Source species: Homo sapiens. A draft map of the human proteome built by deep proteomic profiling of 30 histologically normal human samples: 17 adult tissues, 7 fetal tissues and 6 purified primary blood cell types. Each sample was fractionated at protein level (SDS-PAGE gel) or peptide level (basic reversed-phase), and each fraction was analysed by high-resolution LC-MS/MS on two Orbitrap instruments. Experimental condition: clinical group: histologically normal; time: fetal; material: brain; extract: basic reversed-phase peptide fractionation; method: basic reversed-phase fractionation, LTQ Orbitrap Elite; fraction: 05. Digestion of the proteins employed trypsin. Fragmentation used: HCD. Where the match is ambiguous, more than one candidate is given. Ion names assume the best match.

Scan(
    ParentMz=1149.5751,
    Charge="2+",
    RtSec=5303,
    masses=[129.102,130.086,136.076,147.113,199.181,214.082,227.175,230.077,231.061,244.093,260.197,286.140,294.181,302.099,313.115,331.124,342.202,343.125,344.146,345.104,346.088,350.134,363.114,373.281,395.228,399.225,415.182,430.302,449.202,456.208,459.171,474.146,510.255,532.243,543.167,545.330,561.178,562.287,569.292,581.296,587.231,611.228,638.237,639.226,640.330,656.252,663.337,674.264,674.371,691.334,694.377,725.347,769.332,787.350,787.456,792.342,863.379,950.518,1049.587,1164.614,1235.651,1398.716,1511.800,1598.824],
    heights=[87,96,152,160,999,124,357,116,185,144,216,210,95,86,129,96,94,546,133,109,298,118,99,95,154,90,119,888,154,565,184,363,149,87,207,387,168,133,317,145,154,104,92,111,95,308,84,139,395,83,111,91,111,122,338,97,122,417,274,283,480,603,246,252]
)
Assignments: 147.113 (y1+ +K), 260.197 (y2+ +I), 373.281 (y3+ +L), 430.302 (y4+ +G), 545.330 (y5+ +D), 674.371 (y6+ +E), 787.456 (y7+ +L), 950.518 (y8+ +Y), 1049.587 (y9+ +V), 1164.614 (y10+ +D), 1235.651 (y11+ +A), 1398.716 (y12+ +Y), 1511.800 (y13+ +L), 1598.824 (y14+ +S), 227.175 (b2+ +II), 342.202 (b3+ +N(deam)), 787.350 (b7+), 129.102 (y1-H2O+), 130.086 (y1-NH3+), 769.332 (b7-H2O+), 199.181 (a2+), 231.061 (int(N(deam)D)), 244.093 (int(DQ)), 286.140 (int(ADV)), 302.099 (int(EDG)), 313.115 (int(DQS-H2O)), 331.124 (int(DQS)), 344.146 (int(IN(deam)D)), 346.088 (int(N(deam)DD)), 350.134 (int(YAD)), 399.225 (int(DGLI)), 415.182 (int(LEDG)), 449.202 (int(YADV)), 459.171 (int(IN(deam)DD)), 474.146 (int(N(deam)DDQ)), 136.076 (immonium Y)
Putative peptide: IIN(deam)DDQSLYADVYLEDGLIK
Assignment confidence: confident
Other possibilities: none in contention
Formula: C103H160N22O37; Theoretical neutral mass: 2297.1315 Da; Share of listed intensity explained: 67%; Cleavages seen: 16 of 19; Observed mass: 2297.136 Da; Residues the ladder does not order: D4-Q6